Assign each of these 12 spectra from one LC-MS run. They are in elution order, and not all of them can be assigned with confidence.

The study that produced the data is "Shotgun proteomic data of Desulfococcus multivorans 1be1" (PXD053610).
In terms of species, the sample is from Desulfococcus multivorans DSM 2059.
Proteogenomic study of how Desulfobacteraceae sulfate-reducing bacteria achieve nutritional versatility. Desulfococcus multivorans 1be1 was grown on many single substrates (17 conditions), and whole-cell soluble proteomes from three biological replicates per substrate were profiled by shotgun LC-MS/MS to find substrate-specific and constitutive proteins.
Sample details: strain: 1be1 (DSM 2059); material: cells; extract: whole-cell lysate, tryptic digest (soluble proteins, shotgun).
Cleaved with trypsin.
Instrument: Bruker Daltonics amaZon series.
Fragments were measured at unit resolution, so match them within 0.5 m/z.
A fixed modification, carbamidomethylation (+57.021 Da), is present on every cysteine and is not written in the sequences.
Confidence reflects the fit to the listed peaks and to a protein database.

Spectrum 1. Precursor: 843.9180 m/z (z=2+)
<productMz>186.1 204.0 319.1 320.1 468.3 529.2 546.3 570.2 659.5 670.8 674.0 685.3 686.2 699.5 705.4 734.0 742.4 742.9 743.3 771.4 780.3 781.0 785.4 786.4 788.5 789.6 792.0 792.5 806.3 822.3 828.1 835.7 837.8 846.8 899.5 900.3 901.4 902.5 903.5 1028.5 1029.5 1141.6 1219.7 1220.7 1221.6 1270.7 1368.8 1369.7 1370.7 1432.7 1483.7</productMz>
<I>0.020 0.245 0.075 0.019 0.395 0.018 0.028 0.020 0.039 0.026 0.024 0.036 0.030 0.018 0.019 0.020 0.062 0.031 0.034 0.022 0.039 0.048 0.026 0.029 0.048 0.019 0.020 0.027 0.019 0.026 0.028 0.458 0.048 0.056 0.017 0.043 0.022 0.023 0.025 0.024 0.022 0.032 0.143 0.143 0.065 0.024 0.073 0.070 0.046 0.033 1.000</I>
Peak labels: 204.0 (y2 +GK), 319.1 (y3 +N(deam)), 546.3 (y5 +QV), 659.5 (y6 +I), 788.5 (y7 +E), 902.5 (y8 +N), 1219.7 (y11 +TSE), 468.3 (b4), 785.4 (b7 +TSE), 899.5 (b8 +N), 1028.5 (b9 +E), 1141.6 (b10 +I), 1368.8 (b12 +QV), 1483.7 (b13 +N(deam)), 742.4 (b13 2+), 771.4 (y7-NH3), 789.6 (y7 isotope), 1369.7 (b12 isotope)
Peptide: RVPDTSENEIQVN(deam)GK - 99%
Protein: Electron transfer flavoprotein alpha/beta-subunit (dsmv_3830, S7U393)
Location: 5-19
Organism: Desulfococcus multivorans
Stretches of unproven order: R1-D4, T5-E7, Q11-V12, G14-K15

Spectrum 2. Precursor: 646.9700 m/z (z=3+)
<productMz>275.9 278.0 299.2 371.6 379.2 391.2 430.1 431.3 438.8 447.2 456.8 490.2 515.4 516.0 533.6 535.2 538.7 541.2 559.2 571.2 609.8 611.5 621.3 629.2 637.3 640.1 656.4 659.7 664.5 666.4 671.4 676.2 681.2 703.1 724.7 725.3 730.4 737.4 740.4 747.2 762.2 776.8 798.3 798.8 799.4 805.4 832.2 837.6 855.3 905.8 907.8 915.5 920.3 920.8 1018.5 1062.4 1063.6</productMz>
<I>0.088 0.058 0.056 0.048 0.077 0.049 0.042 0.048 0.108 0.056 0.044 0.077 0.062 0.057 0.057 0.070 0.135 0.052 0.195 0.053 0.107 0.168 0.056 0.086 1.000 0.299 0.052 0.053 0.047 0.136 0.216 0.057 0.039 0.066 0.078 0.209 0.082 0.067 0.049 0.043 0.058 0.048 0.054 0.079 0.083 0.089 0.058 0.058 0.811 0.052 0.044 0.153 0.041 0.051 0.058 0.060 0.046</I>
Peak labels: 275.9 (y2 +EK), 535.2 (y4 +CV), 1062.4 (y9), 798.3 (y13 2+), 855.3 (y14 2+ +N), 490.2 (b4), 621.3 (b5 +M), 438.8 (b7 2+ +VR), 609.8 (y10 2+ or b10 2+), 629.2 (b11-NH3 2+ or b11-H2O 2+), 1063.6 (y9 isotope)
Peptide: VENFMVRPDEGECVEK picked at isotope +1 - 99%
Protein: CBS domain containing protein (dsmv_0334, S7UXH8)
Location: 120-135
Organism: Desulfococcus multivorans
Stretches of unproven order: V1-E2, V6-R7, P8-E12, C13-V14, E15-K16

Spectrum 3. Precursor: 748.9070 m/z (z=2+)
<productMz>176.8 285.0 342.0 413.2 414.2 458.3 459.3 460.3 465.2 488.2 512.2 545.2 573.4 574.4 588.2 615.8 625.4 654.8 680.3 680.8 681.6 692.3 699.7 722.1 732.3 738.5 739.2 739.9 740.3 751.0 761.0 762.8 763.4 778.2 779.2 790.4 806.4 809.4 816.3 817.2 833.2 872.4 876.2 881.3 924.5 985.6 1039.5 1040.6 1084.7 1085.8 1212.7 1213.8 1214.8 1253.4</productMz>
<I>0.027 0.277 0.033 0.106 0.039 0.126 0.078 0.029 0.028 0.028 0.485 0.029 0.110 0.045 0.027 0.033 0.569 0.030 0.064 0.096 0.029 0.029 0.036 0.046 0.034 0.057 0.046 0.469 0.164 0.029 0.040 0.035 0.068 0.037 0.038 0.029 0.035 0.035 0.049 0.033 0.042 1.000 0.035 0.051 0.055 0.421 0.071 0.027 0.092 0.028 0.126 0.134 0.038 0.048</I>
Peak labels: 458.3 (y4), 573.4 (y5 +D), 872.4 (y8 +PSD), 985.6 (y9 +I), 1084.7 (y10 +V), 1212.7 (y12 +GA), 680.8 (y13 2+ +F), 285.0 (b2 +HF), 342.0 (b3 +G), 413.2 (b4 +A), 512.2 (b5 +V), 625.4 (b6 +I), 809.4 (b8 +PS), 924.5 (b9 +D), 1039.5 (b10 +D), 739.9 (prec-H2O 2+), 414.2 (b4 isotope), 574.4 (y5 isotope), 1040.6 (b10 isotope), 1085.8 (y10 isotope)
Peptide: HFGAVIPSDDIVAR - 99%
Protein: Nickel transport complex protein, NikM subunit, transmembrane (dsmv_2470, S7TRW9)
Location: 26-39
Organism: Desulfococcus multivorans
Specificity: one end was not made by the enzyme
Stretches of unproven order: P7-S8, I11-R14

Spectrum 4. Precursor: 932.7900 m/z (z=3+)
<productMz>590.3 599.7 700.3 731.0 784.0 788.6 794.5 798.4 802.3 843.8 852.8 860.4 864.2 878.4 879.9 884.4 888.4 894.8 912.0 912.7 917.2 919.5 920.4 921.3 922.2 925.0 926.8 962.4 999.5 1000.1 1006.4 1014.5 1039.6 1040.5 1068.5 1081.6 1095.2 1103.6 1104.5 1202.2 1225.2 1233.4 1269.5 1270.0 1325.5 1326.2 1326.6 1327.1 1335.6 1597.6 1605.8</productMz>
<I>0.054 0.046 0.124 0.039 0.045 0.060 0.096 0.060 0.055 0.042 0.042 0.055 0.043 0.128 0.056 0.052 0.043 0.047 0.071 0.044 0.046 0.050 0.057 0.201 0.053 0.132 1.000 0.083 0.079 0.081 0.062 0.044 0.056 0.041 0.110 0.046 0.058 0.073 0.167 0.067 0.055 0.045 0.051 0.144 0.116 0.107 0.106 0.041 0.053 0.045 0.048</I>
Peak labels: 798.4 (y8), 700.3 (y14 2+), 1014.5 (y20 2+), 1202.2 (y24 2+), 1597.6 (b16), 878.4 (b18 2+ +SA), 999.5 (b20 2+ +NQ), 1068.5 (b21 2+ +H), 1103.6 (b22 2+ +A), 1325.5 (b27 2+)
Peptide: GGMFGTGCAAKPFDVTSANQHATGTALK picked at isotope +1 - 75% or GGMFGTGCAAKPFDVTSAN(deam)QHATGTALK - 10%
Deamidation and a 13C precursor both add about 1 Da.
Protein: Heterodisulfide reductase, subunit A (HdrA) (dsmv_0617, S7TFB8)
Location: 390-417
Organism: Desulfococcus multivorans

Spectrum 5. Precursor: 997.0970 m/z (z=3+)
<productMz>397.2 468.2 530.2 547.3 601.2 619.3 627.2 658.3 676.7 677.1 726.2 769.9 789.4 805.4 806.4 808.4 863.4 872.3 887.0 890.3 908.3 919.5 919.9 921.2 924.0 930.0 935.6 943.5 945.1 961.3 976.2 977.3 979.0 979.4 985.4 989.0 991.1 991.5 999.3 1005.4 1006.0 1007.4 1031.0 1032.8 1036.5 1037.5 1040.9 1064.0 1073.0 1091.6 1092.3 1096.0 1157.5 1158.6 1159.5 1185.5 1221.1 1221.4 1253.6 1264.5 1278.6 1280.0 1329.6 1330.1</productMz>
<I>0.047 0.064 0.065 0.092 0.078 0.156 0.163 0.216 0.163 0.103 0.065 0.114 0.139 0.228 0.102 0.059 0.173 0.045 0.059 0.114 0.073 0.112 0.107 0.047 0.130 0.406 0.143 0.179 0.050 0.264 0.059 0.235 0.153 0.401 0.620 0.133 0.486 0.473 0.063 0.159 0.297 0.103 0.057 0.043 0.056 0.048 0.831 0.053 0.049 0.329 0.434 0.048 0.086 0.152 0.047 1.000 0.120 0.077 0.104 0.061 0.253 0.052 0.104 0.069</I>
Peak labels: 935.6 (y7), 468.2 (y7 2+), 547.3 (y9 2+ +SA), 1253.6 (y10 +C), 677.1 (y11 2+ +V), 805.4 (y14 2+ +ASV), 919.5 (y16 2+ +ID), 977.3 (y17 2+ +D), 1005.4 (y18 2+ +G), 1040.9 (y19 2+ +A), 1091.6 (y20 2+ +T), 1157.5 (y21 2+ +M), 1185.5 (y22 2+ +G), 1221.1 (y23 2+ +A), 1278.6 (y24 2+ +D), 1329.6 (y25 2+ +T), 619.3 (b6), 908.3 (b9 +GMT), 979.4 (b10 +A), 1036.5 (b11 +G), 1264.5 (b13 +DI), 530.2 (b5-H2O), 601.2 (b6-H2O), 658.3 (b7-H2O), 789.4 (b8-H2O), 890.3 (b9-H2O), 961.3 (b10-H2O), 991.1 (prec-H2O 3+)
Peptide: EAMTDAGMTAGDIDASVVCSAPEYDKQR picked at isotope +1 - 90%
Protein: propanoyl-CoA C-acyltransferase (dsmv_3735, S7VE61)
Location: 32-59
Organism: Desulfococcus multivorans
Stretches of unproven order: E1-M3, A15-V17, S20-A21, P22-R28

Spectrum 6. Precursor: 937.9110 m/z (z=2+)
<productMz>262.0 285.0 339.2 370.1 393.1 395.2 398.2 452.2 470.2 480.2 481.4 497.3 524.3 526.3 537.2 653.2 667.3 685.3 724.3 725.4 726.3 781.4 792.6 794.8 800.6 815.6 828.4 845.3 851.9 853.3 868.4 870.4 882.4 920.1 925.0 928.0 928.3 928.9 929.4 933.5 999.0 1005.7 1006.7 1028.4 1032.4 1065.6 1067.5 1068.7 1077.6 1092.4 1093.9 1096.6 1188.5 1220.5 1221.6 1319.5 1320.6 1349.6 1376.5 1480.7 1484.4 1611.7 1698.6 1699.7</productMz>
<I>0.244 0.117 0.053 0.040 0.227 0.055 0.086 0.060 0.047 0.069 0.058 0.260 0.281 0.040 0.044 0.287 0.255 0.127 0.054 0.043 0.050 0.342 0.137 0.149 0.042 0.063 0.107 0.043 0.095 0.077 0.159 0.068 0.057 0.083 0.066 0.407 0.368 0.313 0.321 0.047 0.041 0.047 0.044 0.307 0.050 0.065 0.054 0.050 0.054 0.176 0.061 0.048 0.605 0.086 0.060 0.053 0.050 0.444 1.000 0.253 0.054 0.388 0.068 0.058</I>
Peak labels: 262.0 (y2 +SR), 393.1 (y3 +M), 524.3 (y4 +M), 653.2 (y5 +E), 724.3 (y6 +A), 781.4 (y7 +G), 868.4 (y8 +S), 1028.4 (y9 +C), 1188.5 (y10 +C), 1319.5 (y11 +M), 1376.5 (y12 +G), 794.8 (y14 2+ +LV), 851.9 (y15 2+ +N), 285.0 (b3 +GIN), 398.2 (b4 +L), 497.3 (b5 +V), 685.3 (b7 +GM), 845.3 (b8 +C), 1092.4 (b10 +CS), 1220.5 (b12 +GA), 1349.6 (b13 +E), 1480.7 (b14 +M), 1611.7 (b15 +M), 1698.6 (b16 +S), 480.2 (b5-NH3), 537.2 (b6-NH3), 667.3 (b7-H2O), 828.4 (b8-NH3), 526.3 (a6), 928.0 (prec-H2O 2+), 1221.6 (b12 isotope), 1320.6 (y11 isotope), 1699.7 (b16 isotope)
Peptide: GINLVGMCCSGAEMMSR picked at isotope +2 - 99%
Protein: Carbon monoxide dehydrogenase (dsmv_0197, S7TNN8)
Location: 300-316
Organism: Desulfococcus multivorans
Stretches of unproven order: G1-I2

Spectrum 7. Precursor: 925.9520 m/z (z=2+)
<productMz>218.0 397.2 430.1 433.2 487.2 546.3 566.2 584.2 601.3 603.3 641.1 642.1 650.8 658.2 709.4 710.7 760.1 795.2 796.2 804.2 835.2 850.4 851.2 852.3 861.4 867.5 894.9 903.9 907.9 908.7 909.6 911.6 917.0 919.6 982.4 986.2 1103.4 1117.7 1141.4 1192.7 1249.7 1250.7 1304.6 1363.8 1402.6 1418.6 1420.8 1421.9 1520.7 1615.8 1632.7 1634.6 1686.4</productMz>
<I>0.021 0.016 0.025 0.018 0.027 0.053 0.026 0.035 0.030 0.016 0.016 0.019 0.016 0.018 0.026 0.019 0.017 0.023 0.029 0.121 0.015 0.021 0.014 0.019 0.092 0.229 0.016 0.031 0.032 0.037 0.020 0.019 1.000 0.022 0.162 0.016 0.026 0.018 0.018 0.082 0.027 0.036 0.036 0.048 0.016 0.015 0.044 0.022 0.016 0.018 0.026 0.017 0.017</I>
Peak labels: 546.3 (y5), 709.4 (y6 +Y), 867.5 (y8 +SA), 982.4 (y9 +D), 1192.7 (y11 +PI), 1249.7 (y12 +G), 1363.8 (y13 +N), 1420.8 (y14 +G), 804.2 (y15 2+ +W), 861.4 (y16 2+ +D), 430.1 (b4), 487.2 (b5 +G), 601.3 (b6 +N), 658.2 (b7 +G), 1304.6 (b13), 1632.7 (b16 +NTI), 584.2 (b6-NH3), 1615.8 (b16-NH3), 1421.9 (y14 isotope)
Peptide: GADWGNGPIDSAYNTIAK picked at isotope +1 - 99%
Protein: 2-isopropylmalate synthase (leuA, S7U726)
Location: 420-437
Organism: Desulfococcus multivorans
Stretches of unproven order: G1-A2, P8-I9, S11-A12, N14-I16, A17-K18

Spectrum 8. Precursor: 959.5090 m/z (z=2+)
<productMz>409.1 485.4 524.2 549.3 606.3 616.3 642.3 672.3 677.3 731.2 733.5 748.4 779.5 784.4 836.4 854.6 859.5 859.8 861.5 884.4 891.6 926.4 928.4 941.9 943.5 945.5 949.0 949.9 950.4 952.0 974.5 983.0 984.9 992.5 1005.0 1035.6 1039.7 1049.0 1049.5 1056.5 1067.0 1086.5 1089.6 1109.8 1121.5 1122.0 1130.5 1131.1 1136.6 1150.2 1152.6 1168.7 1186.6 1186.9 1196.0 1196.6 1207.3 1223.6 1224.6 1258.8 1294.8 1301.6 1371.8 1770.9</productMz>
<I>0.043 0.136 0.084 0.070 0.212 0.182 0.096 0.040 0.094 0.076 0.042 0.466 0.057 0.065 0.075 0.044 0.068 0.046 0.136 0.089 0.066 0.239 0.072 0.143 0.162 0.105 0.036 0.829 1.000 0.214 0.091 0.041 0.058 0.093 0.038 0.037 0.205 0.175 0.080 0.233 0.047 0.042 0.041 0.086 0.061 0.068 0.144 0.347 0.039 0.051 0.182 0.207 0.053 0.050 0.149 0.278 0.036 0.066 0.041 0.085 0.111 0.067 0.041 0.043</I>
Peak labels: 549.3 (y5), 606.3 (y6 +G), 677.3 (y7 +A), 748.4 (y8 +A), 861.5 (y9 +I), 974.5 (y10 +L), 1258.8 (y13 +GNI), 1371.8 (y14 +L), 859.5 (y17 2+ +MTN), 943.5 (b9), 1056.5 (b10 +L), 1770.9 (b18), 642.3 (b6-NH3), 926.4 (b9-NH3), 1152.6 (b11-NH3), 1223.6 (b12-NH3), 1294.8 (b13-NH3), 950.4 (prec-H2O 2+), 1224.6 (b12-NH3 isotope)
Peptide: QAMTNLGNILIAAGSSLDK picked at isotope +1 - 99%
Protein: Endoribonuclease L-PSP (dsmv_2628, S7TQN4)
Location: 57-75
Organism: Desulfococcus multivorans
Stretches of unproven order: Q1-A2, M3-N5, G7-I9, S15-D18

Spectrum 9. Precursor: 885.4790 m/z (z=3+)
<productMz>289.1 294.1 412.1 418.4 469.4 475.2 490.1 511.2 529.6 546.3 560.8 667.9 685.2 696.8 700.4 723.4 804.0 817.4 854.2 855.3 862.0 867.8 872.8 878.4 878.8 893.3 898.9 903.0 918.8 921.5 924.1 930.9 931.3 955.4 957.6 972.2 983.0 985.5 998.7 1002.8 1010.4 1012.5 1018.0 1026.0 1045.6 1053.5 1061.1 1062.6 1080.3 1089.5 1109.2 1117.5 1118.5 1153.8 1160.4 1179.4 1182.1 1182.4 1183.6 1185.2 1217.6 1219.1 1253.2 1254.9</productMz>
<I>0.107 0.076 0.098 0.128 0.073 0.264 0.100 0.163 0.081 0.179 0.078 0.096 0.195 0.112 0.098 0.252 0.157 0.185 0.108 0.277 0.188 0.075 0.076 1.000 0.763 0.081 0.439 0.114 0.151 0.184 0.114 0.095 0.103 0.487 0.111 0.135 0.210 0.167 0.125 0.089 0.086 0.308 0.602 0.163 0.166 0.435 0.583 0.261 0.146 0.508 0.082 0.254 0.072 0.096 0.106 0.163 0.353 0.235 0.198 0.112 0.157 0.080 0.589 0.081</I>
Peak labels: 289.1 (y3 +AAK), 418.4 (y4 +E), 475.2 (y5 +G), 546.3 (y6 +A), 817.4 (y9 +EAA), 1045.6 (y11 +DL), 893.3 (y20 2+), 667.9 (b13 2+), 696.8 (b14 2+ +G), 804.0 (b17 2+ +SGA), 983.0 (b20 2+ +DLE), 1018.0 (b21 2+ +A), 1053.5 (b22 2+ +A), 1089.5 (b23 2+ +A), 1117.5 (b24 2+ +G), 1182.1 (b25 2+ +E), 1253.2 (b27 2+ +AA), 1217.6 (b26 2+ or b12-H2O), 878.4 (prec-H2O 3+)
Peptide: KLDPNAEVIGVVVGSGADLEAAAGEAAK picked at isotope +3 - 99%
Protein: Electron transfer flavoprotein alpha/beta-subunit (dsmv_3831, S7U3P5)
Location: 29-56
Organism: Desulfococcus multivorans
Stretches of unproven order: K1-V8, I9-V13, S15-A17, D18-L19

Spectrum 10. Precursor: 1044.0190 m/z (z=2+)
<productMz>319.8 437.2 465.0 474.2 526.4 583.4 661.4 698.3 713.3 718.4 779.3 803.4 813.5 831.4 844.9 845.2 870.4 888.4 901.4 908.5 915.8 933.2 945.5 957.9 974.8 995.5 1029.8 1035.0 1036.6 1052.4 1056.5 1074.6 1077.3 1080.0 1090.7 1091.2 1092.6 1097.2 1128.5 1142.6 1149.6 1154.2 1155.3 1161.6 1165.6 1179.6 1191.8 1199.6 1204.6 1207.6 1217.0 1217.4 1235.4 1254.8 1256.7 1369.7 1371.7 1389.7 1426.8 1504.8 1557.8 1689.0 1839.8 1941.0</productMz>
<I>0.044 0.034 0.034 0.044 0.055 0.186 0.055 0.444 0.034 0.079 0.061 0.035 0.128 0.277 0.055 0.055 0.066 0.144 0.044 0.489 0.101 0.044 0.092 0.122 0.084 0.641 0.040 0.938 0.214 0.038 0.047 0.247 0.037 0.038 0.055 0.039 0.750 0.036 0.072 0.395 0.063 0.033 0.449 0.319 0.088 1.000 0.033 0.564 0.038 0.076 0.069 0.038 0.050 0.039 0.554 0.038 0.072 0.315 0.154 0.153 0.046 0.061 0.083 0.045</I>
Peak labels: 526.4 (y4), 583.4 (y5 +G), 698.3 (y6 +N(deam)), 908.5 (y8 +PL), 995.5 (y9 +S), 1142.6 (y10 +F), 1199.6 (y11 +G), 1256.7 (y12 +G), 1369.7 (y13 +I), 1426.8 (y14 +G), 1557.8 (y15 +M), 779.3 (y15 2+), 1689.0 (y16 +M), 844.9 (y16 2+), 901.4 (y17 2+ +I), 957.9 (y18 2+ +L), 661.4 (b6), 718.4 (b7 +G), 831.4 (b8 +I), 888.4 (b9 +G), 945.5 (b10 +G), 1092.6 (b11 +F), 1179.6 (b12 +S), 1389.7 (b14 +PL), 1504.8 (b15 +N(deam)), 1839.8 (b18 +GFM), 1941.0 (b19 +T), 813.5 (b8-H2O), 870.4 (b9-H2O), 1074.6 (b11-H2O), 1161.6 (b12-H2O), 1371.7 (b14-H2O), 803.4 (a8), 1035.0 (prec-H2O 2+)
Peptide: GDLIMMGIGGFSPLN(deam)GFMTK - 99%
Protein: sulfate adenylyltransferase (dsmv_0589, S7UPF0)
Location: 44-63
Organism: Desulfococcus multivorans
Stretches of unproven order: G1-D2, P13-L14, F17-M18

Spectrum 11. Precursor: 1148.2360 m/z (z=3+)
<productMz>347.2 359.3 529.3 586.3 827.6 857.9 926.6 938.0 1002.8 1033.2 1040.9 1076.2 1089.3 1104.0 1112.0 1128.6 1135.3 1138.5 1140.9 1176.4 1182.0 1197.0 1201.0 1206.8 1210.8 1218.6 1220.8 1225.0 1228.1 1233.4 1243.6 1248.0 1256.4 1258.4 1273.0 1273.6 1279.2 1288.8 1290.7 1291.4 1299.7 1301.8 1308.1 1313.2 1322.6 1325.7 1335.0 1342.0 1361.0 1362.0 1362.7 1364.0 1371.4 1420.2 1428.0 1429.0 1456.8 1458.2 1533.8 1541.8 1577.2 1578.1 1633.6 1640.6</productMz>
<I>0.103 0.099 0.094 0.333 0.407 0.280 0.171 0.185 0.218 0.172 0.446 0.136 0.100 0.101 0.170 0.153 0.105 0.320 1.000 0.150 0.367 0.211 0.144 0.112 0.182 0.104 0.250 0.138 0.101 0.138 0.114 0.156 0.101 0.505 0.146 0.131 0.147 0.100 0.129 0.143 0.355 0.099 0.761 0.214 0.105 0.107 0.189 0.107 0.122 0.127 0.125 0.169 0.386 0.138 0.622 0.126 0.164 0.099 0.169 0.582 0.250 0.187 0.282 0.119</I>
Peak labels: 359.3 (y3 +ALR), 529.3 (y5 +GL), 586.3 (y6 +G), 827.6 (y8 +QL), 926.6 (y9 +V), 1361.0 (y13), 857.9 (y17 2+), 938.0 (y18 2+ +C), 1002.8 (y19 2+ +E), 1225.0 (y23 2+), 1040.9 (b18 2+), 1140.9 (b20 2+ +AE), 1258.4 (b22 2+ +AY), 1371.4 (b24 2+ +VQ), 1428.0 (b25 2+ +L), 1541.8 (b28 2+ +GGL), 1577.2 (b29 2+ +A), 1362.7 (b24-H2O 2+), 1456.8 (b26 2+ or y14-NH3), 1362.0 (y13 isotope)
Peptide: YEEAEKELFNALECSPGLAEAYVQLGGLALR picked at isotope +2 - 99%
Protein: Tetratricopeptide TPR_1 repeat-containing protein (dsmv_2204, S7TVZ7)
Location: 41-71
Organism: Desulfococcus multivorans
Stretches of unproven order: Y1-L8, F9-L12, S15-L18, A19-E20, A21-Y22, G27-L28, L30-R31

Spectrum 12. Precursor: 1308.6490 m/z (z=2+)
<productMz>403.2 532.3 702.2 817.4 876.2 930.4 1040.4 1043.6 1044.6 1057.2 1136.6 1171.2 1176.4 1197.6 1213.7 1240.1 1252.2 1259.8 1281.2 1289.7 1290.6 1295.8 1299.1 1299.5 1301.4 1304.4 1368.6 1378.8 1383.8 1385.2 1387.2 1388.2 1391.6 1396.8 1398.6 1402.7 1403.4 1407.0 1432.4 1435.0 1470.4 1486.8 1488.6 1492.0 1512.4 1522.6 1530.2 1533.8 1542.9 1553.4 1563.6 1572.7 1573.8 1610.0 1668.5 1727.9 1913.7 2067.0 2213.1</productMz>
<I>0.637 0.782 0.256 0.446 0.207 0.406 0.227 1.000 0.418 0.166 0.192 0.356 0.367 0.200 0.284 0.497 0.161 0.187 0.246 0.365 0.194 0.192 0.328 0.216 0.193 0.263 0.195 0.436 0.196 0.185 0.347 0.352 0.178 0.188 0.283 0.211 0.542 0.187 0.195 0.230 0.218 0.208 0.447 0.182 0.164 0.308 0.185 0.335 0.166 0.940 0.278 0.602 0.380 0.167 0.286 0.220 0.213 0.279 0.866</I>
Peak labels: 403.2 (y3 +PMR), 532.3 (y4 +E), 702.2 (y6 +AV), 817.4 (y7 +D), 930.4 (y8 +L), 1043.6 (y9 +L), 1213.7 (y11 +GI), 1136.6 (y22 2+), 1176.4 (b12), 1289.7 (b13 +I), 1402.7 (b14 +L), 1572.7 (b16 +GI), 2213.1 (b22), 2067.0 (b21-NH3), 1299.1 (prec-H2O 2+), 1044.6 (y9 isotope), 1290.6 (b13 isotope), 1573.8 (b16 isotope)
Peptide: IDDCAAAGDGETILGILLDAVEPMR picked at isotope +1 - 90%
Protein: Zinc ribbon domain-containing protein (dsmv_1705, S7VBW6)
Location: 126-150
Organism: Desulfococcus multivorans
Stretches of unproven order: I1-D3, C4-T12, G15-I16, A20-V21, P23-R25